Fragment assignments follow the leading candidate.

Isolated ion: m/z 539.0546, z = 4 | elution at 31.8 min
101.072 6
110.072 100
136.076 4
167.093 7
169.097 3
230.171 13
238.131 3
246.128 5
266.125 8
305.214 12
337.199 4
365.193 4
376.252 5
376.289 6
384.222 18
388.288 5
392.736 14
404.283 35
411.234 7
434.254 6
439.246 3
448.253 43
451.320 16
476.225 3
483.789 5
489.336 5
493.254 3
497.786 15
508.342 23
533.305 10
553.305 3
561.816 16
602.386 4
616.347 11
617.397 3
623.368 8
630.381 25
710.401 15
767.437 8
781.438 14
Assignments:
101.07: imm Q
110.07: imm H
238.13: int HQ-CO
266.13: int HQ
305.21: cleaved tag
365.19: int HQV
376.29: a1+
384.22: b4++
404.28: b1+
439.25: b5-H2O++
448.25: b5++
451.32: y1+
497.79: b6++
508.34: y2+
533.31: b7++
553.31: b8-NH3++
561.82: b8++
602.39: a3+
623.37: y3+
630.38: b3+
710.40: y4+
767.44: b4+
781.44: y5+
Interpretation: [+304.2071]-VPEHQVAGHIASDGK[+304.2071]
Chance of being right: 99%
Close rivals: -
Modifications: a TMTpro tag on the N-terminus and a TMTpro tag on K15
Formula: C82[13C]14H155N23[15N]4O28
Monoisotopic mass: 2152.1886 Da
Matched intensity: 79%
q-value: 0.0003
Precursor neutral mass: 2152.189 Da

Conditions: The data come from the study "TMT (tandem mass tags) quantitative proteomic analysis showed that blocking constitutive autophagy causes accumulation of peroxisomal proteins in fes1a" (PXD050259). The origin of the sample is Arabidopsis thaliana. Experimental condition: material: seedlings; medium: MS solid medium. Peptides were produced with trypsin as the protease. Acquired on Q Exactive HF with HCD.